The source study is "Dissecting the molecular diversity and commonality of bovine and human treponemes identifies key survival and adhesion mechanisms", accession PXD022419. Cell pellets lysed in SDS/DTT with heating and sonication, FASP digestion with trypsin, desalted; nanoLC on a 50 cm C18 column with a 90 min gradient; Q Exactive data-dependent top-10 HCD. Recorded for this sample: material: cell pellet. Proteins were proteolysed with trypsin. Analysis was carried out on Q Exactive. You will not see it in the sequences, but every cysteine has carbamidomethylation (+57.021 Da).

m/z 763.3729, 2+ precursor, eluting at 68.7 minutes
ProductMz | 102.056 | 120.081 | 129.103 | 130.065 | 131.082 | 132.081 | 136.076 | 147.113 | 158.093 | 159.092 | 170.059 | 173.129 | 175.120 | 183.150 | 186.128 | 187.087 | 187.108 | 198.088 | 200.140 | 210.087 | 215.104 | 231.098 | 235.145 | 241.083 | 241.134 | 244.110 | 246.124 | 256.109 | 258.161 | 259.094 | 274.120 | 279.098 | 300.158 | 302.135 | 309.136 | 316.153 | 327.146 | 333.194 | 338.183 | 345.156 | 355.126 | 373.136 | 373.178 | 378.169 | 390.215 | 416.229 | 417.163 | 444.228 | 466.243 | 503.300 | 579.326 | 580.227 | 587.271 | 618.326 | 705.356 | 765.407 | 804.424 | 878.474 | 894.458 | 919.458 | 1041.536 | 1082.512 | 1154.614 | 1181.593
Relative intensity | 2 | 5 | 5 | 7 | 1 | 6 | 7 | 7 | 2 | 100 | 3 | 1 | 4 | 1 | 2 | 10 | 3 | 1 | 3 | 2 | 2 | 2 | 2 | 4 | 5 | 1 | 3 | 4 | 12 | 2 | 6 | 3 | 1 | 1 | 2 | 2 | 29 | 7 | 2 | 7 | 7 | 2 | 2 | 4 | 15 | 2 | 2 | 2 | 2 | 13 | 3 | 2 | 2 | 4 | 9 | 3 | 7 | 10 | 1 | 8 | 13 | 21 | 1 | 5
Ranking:
1. ASWVYDVSDLGWK (high)
Calculated monoisotopic mass: 1524.7249 Da; Explained intensity: 68%; Bond coverage: 10 of 12; Measured neutral mass: 1524.731 Da
Ion assignments:
mz,ion
159.092,immonium W
327.146,b3-H2O
1082.512,y9
390.215,y3
503.300,y4
705.356,y6
919.458,y8
136.076,immonium Y
345.156,b3
804.424,y7
333.194,y2
147.113,y1
274.120,internal SW
129.103,y1-H2O
1181.593,y10
378.169,internal VYD
618.326,y5
256.109,internal SW-H2O
279.098,internal YD
187.108,internal VS
246.124,internal SW-CO
417.163,internal DVSD
215.104,internal DV
316.153,internal SDL
416.229,a4
444.228,b4
131.082,a2
244.110,internal GW
302.135,internal DVS